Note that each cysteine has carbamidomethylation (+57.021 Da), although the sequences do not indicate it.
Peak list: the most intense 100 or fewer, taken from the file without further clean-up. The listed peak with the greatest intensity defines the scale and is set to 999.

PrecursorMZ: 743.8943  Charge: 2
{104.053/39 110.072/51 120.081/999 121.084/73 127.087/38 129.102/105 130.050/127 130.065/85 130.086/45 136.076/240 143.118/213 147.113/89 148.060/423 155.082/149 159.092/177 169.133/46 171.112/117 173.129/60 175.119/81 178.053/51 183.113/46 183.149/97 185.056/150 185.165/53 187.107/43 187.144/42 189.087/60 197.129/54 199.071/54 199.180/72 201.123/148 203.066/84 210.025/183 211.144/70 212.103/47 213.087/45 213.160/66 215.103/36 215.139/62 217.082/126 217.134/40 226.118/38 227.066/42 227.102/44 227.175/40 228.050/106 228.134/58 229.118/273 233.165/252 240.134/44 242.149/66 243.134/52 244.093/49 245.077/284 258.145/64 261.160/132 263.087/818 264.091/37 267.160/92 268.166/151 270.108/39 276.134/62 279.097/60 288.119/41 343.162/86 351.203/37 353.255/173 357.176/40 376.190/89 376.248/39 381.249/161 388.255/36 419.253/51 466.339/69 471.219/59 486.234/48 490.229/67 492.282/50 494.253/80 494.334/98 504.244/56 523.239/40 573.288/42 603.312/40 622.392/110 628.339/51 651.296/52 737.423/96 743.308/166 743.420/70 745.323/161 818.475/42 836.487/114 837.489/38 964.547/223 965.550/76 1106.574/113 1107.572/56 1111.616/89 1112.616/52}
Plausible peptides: {"GPLLLQDVQFLDE": "very high, 99%"}
Error: +1.7 ppm
Share of listed intensity explained: 60%
Cleavages seen: 11 of 12
Protein: Catalase (PLOB_00046201, A0ABN8PNA4)
Protein positions: 45-57
Observed mass: 1485.774 Da
Peptide ends: one end was not made by the enzyme
Residues whose order the peaks leave open: G1-P2
Fragment assignments: 120.081 imm. F | 263.087 y2 | 148.060 y1 | 245.077 y2-H2O | 229.118 int. LD | 233.165 int. FL-CO | 964.547 b9 | 353.255 a4 | 381.249 b4 | 268.166 b3 | 155.082 b2 | 201.123 int. LD-CO | 261.160 int. FL | 130.050 y1-H2O | 836.487 b8 | 622.392 b6 | 494.334 b5 | 183.149 int. PL-CO | 737.423 b7 | 1111.616 b10 | 376.190 int. FLD | 343.162 int. QDV | 965.550 b9+i | 121.084 imm. F+i | 199.180 int. LL-CO | 211.144 int. PL | 466.339 a5 | 490.229 int. DVQF | 242.149 int. LQ | 276.134 int. QF | 471.219 int. QDVQ | 228.134 int. VQ | 504.244 int. QFLD | 651.296 y5 | 1112.616 b10+i | 244.093 int. QD | 187.107 int. DV-CO | 818.475 b8-H2O | 523.239 y4 | 227.175 int. LL | 357.176 int. LQD | 837.489 b8+i | 127.087 a2 | 264.091 y2+i | 215.103 int. DV

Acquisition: Origin (species): Porites lobata. Protease for the digest: trypsin. Acquisition: HCD on Q Exactive.